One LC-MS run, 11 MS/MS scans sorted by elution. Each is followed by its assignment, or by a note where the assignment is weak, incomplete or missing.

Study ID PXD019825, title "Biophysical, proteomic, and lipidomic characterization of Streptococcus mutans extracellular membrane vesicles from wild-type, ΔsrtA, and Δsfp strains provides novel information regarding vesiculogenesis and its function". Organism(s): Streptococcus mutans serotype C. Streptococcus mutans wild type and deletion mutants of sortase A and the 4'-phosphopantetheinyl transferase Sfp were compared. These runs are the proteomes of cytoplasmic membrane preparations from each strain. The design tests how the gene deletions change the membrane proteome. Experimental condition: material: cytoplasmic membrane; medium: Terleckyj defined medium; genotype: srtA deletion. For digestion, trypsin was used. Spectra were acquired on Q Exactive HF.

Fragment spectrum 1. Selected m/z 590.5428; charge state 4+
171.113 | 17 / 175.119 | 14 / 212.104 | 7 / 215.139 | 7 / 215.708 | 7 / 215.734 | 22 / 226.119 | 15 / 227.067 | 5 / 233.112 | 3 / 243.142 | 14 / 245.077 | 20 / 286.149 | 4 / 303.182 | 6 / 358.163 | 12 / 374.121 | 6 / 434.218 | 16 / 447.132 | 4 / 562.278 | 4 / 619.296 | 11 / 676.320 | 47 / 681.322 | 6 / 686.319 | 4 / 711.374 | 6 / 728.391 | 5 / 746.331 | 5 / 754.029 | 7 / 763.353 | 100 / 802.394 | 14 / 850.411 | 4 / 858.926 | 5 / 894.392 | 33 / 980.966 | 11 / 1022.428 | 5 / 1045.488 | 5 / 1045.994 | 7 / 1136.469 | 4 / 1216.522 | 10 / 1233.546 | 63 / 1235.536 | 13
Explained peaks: y1 +R (175.119), y2 +Q (303.182), y3 +M (434.218), y4 +Q (562.278), y5 +G (619.296), y6 +G (676.320), y7 +S (763.353), y8 +M (894.392), y11 +PNQ (1233.546), y12 2+ +K (681.322), y14 2+ +NK (802.394), y15 2+ +I (858.926), y17 2+ +DE (980.966), y18 2+ +E (1045.488), y20 3+ +GL (754.029), y2-NH3 (286.149), y7-NH3 (746.331), y11-NH3 (1216.522), y15-NH3 2+ (850.411), internal-GL (171.113), internal-PN (212.104), internal-ED-H2O (227.067), internal-ED (245.077), internal-LED (358.163), internal-EDE (374.121), y18 2+ isotope (1045.994)
Interpretation: VGLEDEINKKPNQMSGGQMQR
Posterior probability: 0.99
Share of listed intensity explained: 80%; Order not fixed by the main ion series: G2-L3, D5-E6, N8-K9, P11-Q13

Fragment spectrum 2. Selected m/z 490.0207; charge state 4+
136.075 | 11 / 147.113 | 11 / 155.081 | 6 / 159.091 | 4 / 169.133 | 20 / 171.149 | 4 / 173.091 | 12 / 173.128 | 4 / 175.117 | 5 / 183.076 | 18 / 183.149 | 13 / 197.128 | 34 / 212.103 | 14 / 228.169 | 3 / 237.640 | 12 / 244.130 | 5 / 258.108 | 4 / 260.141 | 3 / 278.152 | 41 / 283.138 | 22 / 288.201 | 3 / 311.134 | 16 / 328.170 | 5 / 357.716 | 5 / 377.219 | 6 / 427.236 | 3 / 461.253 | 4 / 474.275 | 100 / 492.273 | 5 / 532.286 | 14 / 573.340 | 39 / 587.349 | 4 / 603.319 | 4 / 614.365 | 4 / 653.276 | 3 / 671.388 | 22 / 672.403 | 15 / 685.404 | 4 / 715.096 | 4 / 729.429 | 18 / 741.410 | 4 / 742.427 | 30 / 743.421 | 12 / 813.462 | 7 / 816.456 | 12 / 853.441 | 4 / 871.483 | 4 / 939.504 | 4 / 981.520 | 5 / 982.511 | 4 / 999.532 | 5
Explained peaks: y1 +K (147.113), y2 +M (278.152), y3 +V (377.219), y4 +P (474.275), y4 2+ (237.640), y5 +V (573.340), y6 +V (672.403), y7 +G (729.429), y8 +S (816.456), b3 +EAG (258.108), b11 (999.532), y2-H2O (260.141), b2-H2O (183.076), b4-H2O (311.134), b9-H2O (853.441), b9-H2O 2+ (427.236), b11-H2O (981.520), b11-NH3 (982.511), a2 (173.091), internal-VP-CO (169.133), internal-VP (197.128), internal-SGV (244.130), internal-PVM (328.170), internal-PIKGFA (614.365)
Interpretation: EAGAPIKGFAGAASGVVPVMK
Posterior probability: 0.99
Share of listed intensity explained: 64%; Species: Streptococcus mutans; Order not fixed by the main ion series: E1-G3, A4-G11

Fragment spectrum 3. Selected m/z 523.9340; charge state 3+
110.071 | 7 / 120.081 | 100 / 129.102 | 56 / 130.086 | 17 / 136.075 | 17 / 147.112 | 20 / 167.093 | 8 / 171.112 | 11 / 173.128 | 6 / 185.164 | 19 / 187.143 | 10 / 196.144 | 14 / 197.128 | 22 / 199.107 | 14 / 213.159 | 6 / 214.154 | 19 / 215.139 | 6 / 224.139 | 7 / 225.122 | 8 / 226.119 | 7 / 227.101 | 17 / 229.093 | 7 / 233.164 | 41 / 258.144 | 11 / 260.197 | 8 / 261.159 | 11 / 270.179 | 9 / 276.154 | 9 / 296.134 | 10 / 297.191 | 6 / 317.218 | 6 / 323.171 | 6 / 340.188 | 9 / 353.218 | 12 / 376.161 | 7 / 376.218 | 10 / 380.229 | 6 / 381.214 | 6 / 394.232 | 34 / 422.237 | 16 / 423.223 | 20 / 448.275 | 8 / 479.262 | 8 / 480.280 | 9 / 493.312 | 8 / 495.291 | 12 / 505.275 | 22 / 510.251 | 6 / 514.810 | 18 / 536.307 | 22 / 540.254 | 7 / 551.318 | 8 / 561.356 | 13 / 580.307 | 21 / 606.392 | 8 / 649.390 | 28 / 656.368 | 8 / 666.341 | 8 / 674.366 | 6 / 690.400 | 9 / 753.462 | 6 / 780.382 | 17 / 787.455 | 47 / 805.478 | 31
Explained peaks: y1 +K (147.112), y2 +I (260.197), y3 +G (317.218), y4 +Y (480.280), y5 +A (551.318), y6 +D (666.341), y7 +N (780.382), b2 +NN (229.093), b3 +F (376.161), y1-H2O (129.102), y1-NH3 (130.086), F immonium (120.081), Y immonium (136.075)
Interpretation: NNFTLTVNDAYGIK
Posterior probability: 0.99
Share of listed intensity explained: 29%; Order not fixed by the main ion series: T4-V7
Probable second peptide in the scan: QLGVILFEK, 2+, precursor 523.82. Ions: y2 (276.154), y3 (423.223), y4 (536.307), y5 (649.390), y7 (805.478)

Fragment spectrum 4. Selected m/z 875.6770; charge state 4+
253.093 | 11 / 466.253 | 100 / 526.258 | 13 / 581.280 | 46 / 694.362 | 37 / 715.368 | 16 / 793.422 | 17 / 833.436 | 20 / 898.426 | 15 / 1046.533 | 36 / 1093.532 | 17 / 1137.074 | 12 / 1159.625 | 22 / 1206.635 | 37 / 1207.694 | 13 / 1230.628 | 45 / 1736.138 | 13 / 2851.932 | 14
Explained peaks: y4 (466.253), y5 +D (581.280), y6 +L (694.362), y7 +V (793.422), b8 (898.426), y9-NH3 2+ (526.258), internal-HD (253.093)
Interpretation: ALHDNFSIKEGLM(+15.99)TTIHAYTGDQM(+15.99)VLDGPHR
Posterior probability: 0.60

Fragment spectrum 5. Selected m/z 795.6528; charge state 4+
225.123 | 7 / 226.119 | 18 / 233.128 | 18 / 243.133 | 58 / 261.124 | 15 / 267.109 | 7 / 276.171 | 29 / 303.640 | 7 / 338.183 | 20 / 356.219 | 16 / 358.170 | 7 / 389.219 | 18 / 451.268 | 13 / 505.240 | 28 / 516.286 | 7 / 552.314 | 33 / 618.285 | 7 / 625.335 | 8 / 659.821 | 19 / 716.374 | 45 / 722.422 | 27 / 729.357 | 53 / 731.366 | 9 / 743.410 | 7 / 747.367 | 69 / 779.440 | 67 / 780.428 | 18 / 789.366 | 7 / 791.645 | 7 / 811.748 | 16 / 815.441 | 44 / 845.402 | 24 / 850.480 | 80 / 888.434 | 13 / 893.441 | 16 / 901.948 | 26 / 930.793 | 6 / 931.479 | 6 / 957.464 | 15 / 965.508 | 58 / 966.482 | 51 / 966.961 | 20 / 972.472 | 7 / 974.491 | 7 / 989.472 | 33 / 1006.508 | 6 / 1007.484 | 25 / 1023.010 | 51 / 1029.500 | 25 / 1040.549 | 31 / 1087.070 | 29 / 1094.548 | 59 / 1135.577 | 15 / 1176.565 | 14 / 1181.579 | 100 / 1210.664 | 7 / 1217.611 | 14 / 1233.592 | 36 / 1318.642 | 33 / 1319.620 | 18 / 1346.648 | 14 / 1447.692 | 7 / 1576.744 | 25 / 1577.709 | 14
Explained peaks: y2 +YR (338.183), y3 +I (451.268), y4 +T (552.314), y6 +GL (722.422), y7 +G (779.440), y8 +A (850.480), y9 +D (965.508), y10 +E (1094.548), y11 +S (1181.579), y12 +H (1318.642), y12 2+ (659.821), y13 +E (1447.692), y14 +E (1576.744), y15 2+ +I (845.402), y16 2+ +L (901.948), y17 2+ +E (966.482), y18 2+ +L (1023.010), y19 2+ +K (1087.070), y21 3+ +PY (811.748), y24 3+ +KND (930.793), b2 +EI (243.133), b6 (747.367), b8 +PY (1007.484), b9 +K (1135.577), b15 2+ (931.479), y16-NH3 2+ (893.441), y17-H2O 2+ (957.464), b2-H2O (225.123), b6-H2O (729.357), b8-H2O (989.472), internal-PY-CO (233.128), internal-PY (261.124), internal-EH (267.109), internal-FK (276.171), internal-LEL (356.219), internal-KND (358.170), internal-PYK (389.219), internal-FKND (505.240)
Interpretation: EIFKNDPYKLELIEEHSEDAGGLTIYR
Posterior probability: 0.99
Share of listed intensity explained: 74%; Species: Streptococcus mutans; Order not fixed by the main ion series: E1-I2, K4-D6, P7-Y8, G22-L23, Y26-R27

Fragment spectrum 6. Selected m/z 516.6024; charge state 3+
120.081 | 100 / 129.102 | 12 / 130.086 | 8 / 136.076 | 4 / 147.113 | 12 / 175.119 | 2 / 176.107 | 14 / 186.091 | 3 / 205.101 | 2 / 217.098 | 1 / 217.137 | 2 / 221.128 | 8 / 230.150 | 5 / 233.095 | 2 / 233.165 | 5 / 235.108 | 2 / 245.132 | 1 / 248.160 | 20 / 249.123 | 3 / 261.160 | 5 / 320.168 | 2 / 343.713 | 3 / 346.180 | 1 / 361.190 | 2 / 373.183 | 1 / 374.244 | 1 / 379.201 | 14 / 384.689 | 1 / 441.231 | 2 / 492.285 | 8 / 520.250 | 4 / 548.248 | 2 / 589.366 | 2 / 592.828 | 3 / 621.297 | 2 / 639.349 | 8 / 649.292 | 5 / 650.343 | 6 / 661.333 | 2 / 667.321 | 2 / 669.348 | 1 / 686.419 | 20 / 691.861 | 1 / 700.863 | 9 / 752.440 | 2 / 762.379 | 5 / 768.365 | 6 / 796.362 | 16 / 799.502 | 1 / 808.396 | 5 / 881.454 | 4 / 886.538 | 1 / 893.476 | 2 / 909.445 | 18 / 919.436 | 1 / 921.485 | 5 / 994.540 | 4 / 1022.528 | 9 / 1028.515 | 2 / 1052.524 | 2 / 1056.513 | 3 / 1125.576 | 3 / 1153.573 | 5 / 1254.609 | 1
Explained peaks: y1 +K (147.113), y2 +T (248.160), y3 +M (379.201), y4 +I (492.285), y5 +F (639.349), y6 +L (752.440), y9 2+ +RFE (592.828), y10 2+ +D (650.343), y11 2+ +T (700.863), b2 +FT (249.123), b4 +DR (520.250), b5 +F (667.321), b6 +E (796.362), b7 +L (909.445), b8 +F (1056.513), y1-H2O (129.102), y1-NH3 (130.086), y2-H2O (230.150), y3-H2O (361.190), y11-H2O 2+ (691.861), a2 (221.128), a6 (768.365), a7 (881.454), a8 (1028.515), internal-MT-CO (205.101), internal-IM-CO (217.137), internal-MT (233.095), internal-LF-CO (233.165), internal-IM (245.132), internal-LF (261.160), internal-IMT (346.180), internal-TDR (373.183), internal-LFI (374.244), internal-DRFE (548.248), F immonium (120.081)
Interpretation: FTDRFELFIMTK
Posterior probability: 0.99
Share of listed intensity explained: 73%; Species: Streptococcus mutans; Order not fixed by the main ion series: none

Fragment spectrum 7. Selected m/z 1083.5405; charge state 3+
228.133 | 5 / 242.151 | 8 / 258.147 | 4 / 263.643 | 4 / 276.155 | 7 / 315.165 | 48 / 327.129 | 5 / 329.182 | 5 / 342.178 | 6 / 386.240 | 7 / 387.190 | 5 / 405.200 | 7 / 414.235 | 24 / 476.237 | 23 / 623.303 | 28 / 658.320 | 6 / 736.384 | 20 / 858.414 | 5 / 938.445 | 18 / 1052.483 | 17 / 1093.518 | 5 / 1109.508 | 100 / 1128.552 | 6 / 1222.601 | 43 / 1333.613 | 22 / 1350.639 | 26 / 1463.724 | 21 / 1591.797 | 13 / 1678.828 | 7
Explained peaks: y2 +EK (276.155), y3 +E (405.200), y4 +A (476.237), y5 +F (623.303), y6 +L (736.384), y8 +SD (938.445), y9 +N (1052.483), y10 +G (1109.508), y11 +I (1222.601), y12 +Q (1350.639), y13 +I (1463.724), y15 +GA (1591.797), y16 +S (1678.828), b3 +TVN (315.165), b4 +V (414.235), b13 (1128.552), y2-H2O (258.147), y3-H2O (387.190), y12-NH3 (1333.613), a4 (386.240), internal-VQ (228.133), internal-IQ (242.151), internal-LSQ (329.182), internal-NVQ (342.178)
Interpretation: TVNVQGGGSGTGLSQVQSGAIQIGNSDLFAEEK
Posterior probability: 0.99
Share of listed intensity explained: 95%; Species: Streptococcus mutans; Order not fixed by the main ion series: T1-N3, Q5-L13, S14-Q17, G19-A20, S26-D27, E32-K33

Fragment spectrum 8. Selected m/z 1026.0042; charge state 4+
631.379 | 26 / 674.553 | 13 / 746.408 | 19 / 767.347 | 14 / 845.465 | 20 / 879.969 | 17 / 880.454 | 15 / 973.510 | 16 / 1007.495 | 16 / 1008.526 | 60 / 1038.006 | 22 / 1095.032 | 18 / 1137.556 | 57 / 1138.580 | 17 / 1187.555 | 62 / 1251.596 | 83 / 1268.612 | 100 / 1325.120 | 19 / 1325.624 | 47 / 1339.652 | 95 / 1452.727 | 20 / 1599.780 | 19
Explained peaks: y6 (631.379), y7 +D (746.408), y8 +V (845.465), y9 +Y (1008.526), y10 +E (1137.556), y11 +M (1268.612), y12 +A (1339.652), y13 +L (1452.727), y14 +F (1599.780), b7 (767.347), b16 2+ (879.969), b20 2+ (1095.032), b22 2+ +GQ (1187.555), b23 2+ +Q (1251.596), b24 2+ +F (1325.120), b24 2+ isotope (1325.624)
Interpretation: AMAELNHPNIVAIRDIGEEDGQQFLAMEYVDGADLKK
Posterior probability: 0.90
Share of listed intensity explained: 87%; Species: Streptococcus mutans; Order not fixed by the main ion series: A1-H7, P8-I16, G17-D20, G21-Q22, G32-K37

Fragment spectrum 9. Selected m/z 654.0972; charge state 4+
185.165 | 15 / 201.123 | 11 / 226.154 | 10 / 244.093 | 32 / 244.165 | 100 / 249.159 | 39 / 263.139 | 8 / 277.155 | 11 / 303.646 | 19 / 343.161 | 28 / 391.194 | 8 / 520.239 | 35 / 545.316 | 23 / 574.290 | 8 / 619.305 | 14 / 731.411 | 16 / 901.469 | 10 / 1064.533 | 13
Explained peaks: y2 +PK (244.165), y5 +MAV (545.316), y7 +SV (731.411), b2 +YL (277.155), b3 +N (391.194), b4 +E (520.239), b5 +V (619.305), y2-H2O (226.154), a2 (249.159), internal-NE (244.093), internal-NEV (343.161)
Interpretation: YLNEVVPALTEKFNYTSVMAVPK
Posterior probability: 0.90
Share of listed intensity explained: 79%; Species: Streptococcus mutans; Order not fixed by the main ion series: Y1-L2, V6-T16, S17-V18, M19-V21, P22-K23

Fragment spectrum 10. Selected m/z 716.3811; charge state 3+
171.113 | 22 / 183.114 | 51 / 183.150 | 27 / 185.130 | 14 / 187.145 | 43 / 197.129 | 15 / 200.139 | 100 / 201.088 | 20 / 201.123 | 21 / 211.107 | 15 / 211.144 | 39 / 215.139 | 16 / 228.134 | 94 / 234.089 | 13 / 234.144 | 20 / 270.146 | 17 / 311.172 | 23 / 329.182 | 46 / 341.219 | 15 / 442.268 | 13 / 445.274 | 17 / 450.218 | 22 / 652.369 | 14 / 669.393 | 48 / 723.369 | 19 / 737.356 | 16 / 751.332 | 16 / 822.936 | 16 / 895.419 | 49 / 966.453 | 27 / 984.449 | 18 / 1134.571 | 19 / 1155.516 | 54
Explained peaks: y2 +SK (234.144), y4 +TD (450.218), y11 (1155.516), b2 +NL (228.134), b3 +T (329.182), b4 +L (442.268), b6 +NI (669.393), b2-NH3 (211.107), b3-H2O (311.172), b6-NH3 (652.369), a2 (200.139), internal-TV-H2O (183.114), internal-IP-CO (183.150), internal-LT-CO (187.145), internal-LT-H2O (197.129), internal-TV (201.123), internal-IP (211.144), internal-LT (215.139), internal-LNI (341.219)
Interpretation: NLTLNIPIITAAM(+15.99)DTVTDSK
Posterior probability: 0.90
Share of listed intensity explained: 70%; Species: Streptococcus mutans; Order not fixed by the main ion series: N1-L2, N5-I6, P7-I9, T10-V16, T17-D18, S19-K20

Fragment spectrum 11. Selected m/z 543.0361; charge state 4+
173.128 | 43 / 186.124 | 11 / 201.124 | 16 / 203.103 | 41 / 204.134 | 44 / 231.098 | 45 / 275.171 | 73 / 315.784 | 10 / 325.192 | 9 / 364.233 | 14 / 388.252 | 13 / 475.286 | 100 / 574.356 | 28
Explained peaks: y2 +GK (204.134), y3 +A (275.171), y4 +L (388.252), y5 +S (475.286), y6 +V (574.356), b2 +TE (231.098), y2-H2O (186.124), a2 (203.103), internal-TV-CO (173.128), internal-TV (201.124), internal-LIH (364.233)
Interpretation: TENGAEILIHIGMDTVSLAGK
Posterior probability: 0.90
Share of listed intensity explained: 96%; Order not fixed by the main ion series: T1-E2, N3-T15, G20-K21